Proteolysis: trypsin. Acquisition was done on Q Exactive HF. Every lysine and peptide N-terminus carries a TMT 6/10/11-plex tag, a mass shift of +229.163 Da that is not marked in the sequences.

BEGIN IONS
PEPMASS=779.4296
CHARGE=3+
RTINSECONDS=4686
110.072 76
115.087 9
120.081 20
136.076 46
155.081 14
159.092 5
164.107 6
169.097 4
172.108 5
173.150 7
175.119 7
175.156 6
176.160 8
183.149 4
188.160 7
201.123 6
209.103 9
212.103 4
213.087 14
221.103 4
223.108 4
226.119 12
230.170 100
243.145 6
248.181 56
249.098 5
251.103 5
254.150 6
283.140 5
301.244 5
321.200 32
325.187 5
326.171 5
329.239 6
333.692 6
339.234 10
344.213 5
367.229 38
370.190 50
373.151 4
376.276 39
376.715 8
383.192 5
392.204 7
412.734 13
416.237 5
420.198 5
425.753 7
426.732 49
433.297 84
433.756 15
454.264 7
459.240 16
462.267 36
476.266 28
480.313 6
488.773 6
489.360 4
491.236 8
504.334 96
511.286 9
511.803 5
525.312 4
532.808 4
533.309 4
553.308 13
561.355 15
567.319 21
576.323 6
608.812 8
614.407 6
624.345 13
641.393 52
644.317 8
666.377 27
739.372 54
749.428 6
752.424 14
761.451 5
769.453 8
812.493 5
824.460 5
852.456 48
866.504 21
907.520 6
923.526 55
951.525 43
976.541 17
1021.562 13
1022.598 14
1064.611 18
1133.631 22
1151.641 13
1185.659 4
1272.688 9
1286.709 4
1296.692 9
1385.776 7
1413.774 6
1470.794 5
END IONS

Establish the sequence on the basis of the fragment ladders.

The neutral mass of the precursor (m/z 779.4296, 3+) is 2335.267 Da.

y series, reading in from the C-terminus, initial value water plus a proton (19.018):
y1 376.276: +357.258 = K(+229.16)
y2 433.297: +57.021 = G
y3 504.334: +71.037 = A
y4 641.393: +137.059 = H
y5 769.453: +128.060 = Q
y6 866.504: +97.051 = P
y7 923.526: +57.022 = G
y8 1022.598: +99.072 = V
y9 1185.659: +163.061 = Y
y10 1272.688: +87.029 = S
y11 1385.776: +113.088 = L/I
Delta (MH+ - last y): 950.50 = an open gap

b-ion ladder, read starting at the N-terminus, from a single proton (1.007):
b1 367.229: +366.222 = H with the terminal +229.16
b2 553.308: +186.079 = W
b3 624.345: +71.037 = A
b4 739.372: +115.027 = D
b5 852.456: +113.084 = L/I
b6 951.525: +99.069 = V
b7 1064.611: +113.086 = L/I
b8 1151.641: +87.030 = S
b10 1413.774: +262.133 = a gap that could be V + Y
b11 1470.794: +57.020 = G

The match is HWADLVLSYVGPQHAGK (calculated mass 2335.284 Da). Note that the steps do not separate L from I.

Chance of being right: 0.99
Annotation:
- whole tag, 230.170
- y3, 504.334
- y2, 433.297
- imm. H, 110.072
- y7, 923.526
- b4, 739.372
- y4, 641.393
- b4^2, 370.190
- b5^2, 426.732
- b5, 852.456
- imm. Y, 136.076
- b6, 951.525
- y1, 376.276
- b1, 367.229
- y7^2, 462.267
- y4^2, 321.200
- b6^2, 476.266
- b8-H2O, 1133.631
- y6, 866.504
- b8-H2O^2, 567.319
- b7, 1064.611
- y16-H2O^2, 976.541
- y6^2, 433.756
- int. GP, 155.081
- y5-NH3, 752.424
- y8, 1022.598
- b8, 1151.641
- b2, 553.308
- b3, 624.345
- int. PQ, 226.119
- a1, 339.234
- int. HA, 209.103
- b9-H2O, 1296.692
- y10, 1272.688
- int. PQHAG, 491.236
- y5, 769.453
- y5-NH3^2, 376.715
- y11, 1385.776
- b8^2, 576.323
- int. LS, 201.123
- int. VGP, 254.150
- b10, 1413.774
- int. GPQ, 283.140
- b11, 1470.794
- a5, 824.460
- int. SY, 251.103
- imm. W, 159.092
- int. GPQH, 420.198
- y8^2, 511.803
- a2, 525.312
- b7^2 isotope, 533.309
- y9, 1185.659
- int. WAD, 373.151
- int. SY-CO, 223.108
- b7^2, 532.808